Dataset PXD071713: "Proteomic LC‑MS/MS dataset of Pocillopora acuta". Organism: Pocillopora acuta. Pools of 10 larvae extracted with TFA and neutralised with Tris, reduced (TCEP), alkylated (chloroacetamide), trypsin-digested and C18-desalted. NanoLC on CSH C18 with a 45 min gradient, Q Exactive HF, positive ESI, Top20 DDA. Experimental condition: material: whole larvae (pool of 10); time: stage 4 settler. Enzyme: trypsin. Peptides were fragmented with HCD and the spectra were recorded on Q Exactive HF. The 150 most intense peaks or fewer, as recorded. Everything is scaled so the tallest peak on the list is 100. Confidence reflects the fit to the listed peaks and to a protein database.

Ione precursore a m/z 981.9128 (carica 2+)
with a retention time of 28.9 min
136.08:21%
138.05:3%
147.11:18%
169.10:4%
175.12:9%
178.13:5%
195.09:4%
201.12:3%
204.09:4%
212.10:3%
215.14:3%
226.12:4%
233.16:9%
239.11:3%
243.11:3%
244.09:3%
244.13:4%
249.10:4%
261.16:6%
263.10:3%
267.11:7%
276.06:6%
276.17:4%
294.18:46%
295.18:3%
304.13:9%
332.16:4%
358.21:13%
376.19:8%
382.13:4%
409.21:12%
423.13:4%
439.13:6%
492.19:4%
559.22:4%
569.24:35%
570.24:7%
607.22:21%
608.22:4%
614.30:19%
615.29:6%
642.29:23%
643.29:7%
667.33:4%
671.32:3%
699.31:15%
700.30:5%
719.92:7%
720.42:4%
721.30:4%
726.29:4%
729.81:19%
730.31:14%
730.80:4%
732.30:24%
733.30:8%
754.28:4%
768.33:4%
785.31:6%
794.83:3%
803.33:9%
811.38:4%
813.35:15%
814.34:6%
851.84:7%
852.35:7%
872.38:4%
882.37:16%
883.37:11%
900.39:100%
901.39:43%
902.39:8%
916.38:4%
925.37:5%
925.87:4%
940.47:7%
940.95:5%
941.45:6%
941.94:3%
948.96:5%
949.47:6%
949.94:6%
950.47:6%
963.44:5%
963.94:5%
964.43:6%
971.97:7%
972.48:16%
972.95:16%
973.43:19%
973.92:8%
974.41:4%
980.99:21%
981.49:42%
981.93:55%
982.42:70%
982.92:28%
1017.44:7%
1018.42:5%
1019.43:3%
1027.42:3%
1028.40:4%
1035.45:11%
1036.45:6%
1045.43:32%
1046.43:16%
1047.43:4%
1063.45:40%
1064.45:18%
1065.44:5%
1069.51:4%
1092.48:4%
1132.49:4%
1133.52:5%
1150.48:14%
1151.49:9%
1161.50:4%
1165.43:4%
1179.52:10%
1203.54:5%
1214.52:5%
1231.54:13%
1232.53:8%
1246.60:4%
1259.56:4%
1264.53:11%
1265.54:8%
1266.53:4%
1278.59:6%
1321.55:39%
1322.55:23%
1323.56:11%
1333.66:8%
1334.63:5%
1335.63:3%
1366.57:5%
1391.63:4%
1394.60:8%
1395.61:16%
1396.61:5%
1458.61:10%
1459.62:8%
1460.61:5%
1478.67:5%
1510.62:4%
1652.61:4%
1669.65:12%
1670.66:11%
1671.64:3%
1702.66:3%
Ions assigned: 900.39 b8, 294.18 y2, 901.39 b8 M+1, 1063.45 b9, 1321.55 y11, 569.24 y4, 1045.43 b9-H2O, 732.30 y5, 1322.55 y11 M+1, 642.29 b5, 607.22 internal PAYC[Carbamidomethyl]D, 136.08 immonium Y, 614.30 a5, 729.81 y12^2+, 147.11 y1, 1064.45 b9 M+1, 882.37 b8-H2O, 1046.43 b9-H2O M+1, 813.35 b7, 699.31 b6, 730.31 y12^2+ M+1, 1150.48 y9, 1231.54 b11, 1669.65 b14, 409.21 y3, 1264.53 y10, 883.37 b8-H2O M+1, 1323.56 y11 M+2, 1035.45 a9, 1670.66 b14 M+1, 1458.61 y12, 1151.49 y9 M+1, 803.33 y6, 233.16 a2, 376.19 b3, 1394.60 b12, 1265.54 y10 M+1, 733.30 y5 M+1, 1459.62 y12 M+1, 267.11 internal EH, 570.24 y4 M+1, 643.29 b5 M+1, 851.84 y14^2+, 439.13 internal YC[Carbamidomethyl]D, 261.16 b2, 615.29 a5 M+1, 1036.45 a9 M+1, 276.06 internal C[Carbamidomethyl]D, 785.31 y13-H2O^2+, 925.37 y15^2+, 1203.54 a11, 1065.44 b9 M+2, 1214.52 b11-NH3, 1266.53 y10 M+2, 276.17 y2-H2O, 1132.49 y9-H2O, 169.10 internal PA, 195.09 internal HG, 608.22 internal PAYC[Carbamidomethyl]D M+1, 492.19 internal PAYC[Carbamidomethyl], 1047.43 b9-H2O M+2, 332.16 internal YPA, 916.38 y15-H2O^2+, 721.30 y12-NH3^2+, 1652.61 b14-NH3, 382.13 internal DEH, 925.87 y15^2+ M+1, 295.18 y2 M+1, 263.10 internal FD, 239.11 internal EH-CO, 1702.66 y14
Leading candidate: LFDEHGNSYPAYC[Carbamidomethyl]DFK (fairly confident, 90%)
Mods: carbamidomethylation on C13
Theoretical neutral mass: 1961.8254 Da